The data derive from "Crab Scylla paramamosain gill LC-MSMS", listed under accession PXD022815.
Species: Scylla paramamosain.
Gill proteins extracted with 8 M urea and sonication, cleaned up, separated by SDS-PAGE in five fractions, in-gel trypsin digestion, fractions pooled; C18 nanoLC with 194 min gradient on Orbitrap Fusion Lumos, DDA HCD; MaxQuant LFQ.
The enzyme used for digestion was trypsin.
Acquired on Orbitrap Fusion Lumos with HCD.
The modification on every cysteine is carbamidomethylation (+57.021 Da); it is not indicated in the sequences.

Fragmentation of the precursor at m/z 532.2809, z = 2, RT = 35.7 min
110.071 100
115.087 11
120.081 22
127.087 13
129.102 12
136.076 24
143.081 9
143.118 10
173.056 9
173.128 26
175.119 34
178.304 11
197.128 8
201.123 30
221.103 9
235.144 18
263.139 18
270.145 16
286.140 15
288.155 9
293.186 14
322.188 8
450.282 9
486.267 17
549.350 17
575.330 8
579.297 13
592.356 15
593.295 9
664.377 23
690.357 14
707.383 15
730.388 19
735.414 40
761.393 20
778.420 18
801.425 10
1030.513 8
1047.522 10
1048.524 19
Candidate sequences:
1. DGLADVK[Carbamyl]FR, 0.50
Interpreted peaks: y1 175.119 | imm(F) 120.081 | y6-NH3 761.393 | y6 778.420 | y4 592.356 | b3 286.140 | y5 707.383 | y5-NH3 690.357 | b2 173.056 | y4-NH3 575.330 | y2 322.188